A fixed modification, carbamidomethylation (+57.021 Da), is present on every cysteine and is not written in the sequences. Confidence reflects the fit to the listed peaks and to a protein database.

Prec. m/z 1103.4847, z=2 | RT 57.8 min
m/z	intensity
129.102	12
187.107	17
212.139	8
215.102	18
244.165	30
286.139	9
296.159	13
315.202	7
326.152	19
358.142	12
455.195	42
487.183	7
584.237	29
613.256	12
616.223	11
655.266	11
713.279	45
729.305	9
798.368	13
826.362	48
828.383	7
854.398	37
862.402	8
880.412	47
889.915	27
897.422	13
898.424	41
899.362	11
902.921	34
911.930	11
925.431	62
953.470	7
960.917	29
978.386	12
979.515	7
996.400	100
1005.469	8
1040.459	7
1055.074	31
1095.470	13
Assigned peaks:
244.165 y(2)+
613.256 y(5)+
996.400 y(9)+
1095.470 y(10)+
960.917 y(17)++
215.102 b(2)+
286.139 b(3)+
129.102 y(1)-H2O+
898.424 y(9)-H3PO4+
978.386 y(9)-H2O+
911.930 y(17)-H3PO4++
187.107 a(2)+
326.152 int. PPM
358.142 int. PME
455.195 int. PPME
487.183 int. PMEE
584.237 int. PPMEE
616.223 int. PMEEE
713.279 int. PPMEEE
Candidate: DVAPPMEEEIVPGNDTTS(+79.97)PK (0.75) / DVAPPMEEEIVPGNDTT(+79.97)SPK (0.05) / DVAPPMEEEIVPGNDT(+79.97)TSPK (0.05)
Localization is not certain.
From protein: Microtubule-associated protein 4 (Map4, P27546); Species: Mus musculus; Precursor neutral mass: 2204.955 Da

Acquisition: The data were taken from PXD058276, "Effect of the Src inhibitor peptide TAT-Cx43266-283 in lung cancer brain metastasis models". Derived from Mus musculus. The study tests whether the Src inhibitor peptide TAT-Cx43266-283 acts against lung cancer brain metastasis, using cancer stem cells from the murine LLC lung cancer line in vitro and as intracranial implants in immunocompetent mice. Phosphoproteomics of cells or brain tumour tissue was used to find signalling pathways changed by the peptide. The sample: extract: phosphopeptides (titanium dioxide enrichment). Digested with trypsin. For these measurements the instrument was Q Exactive.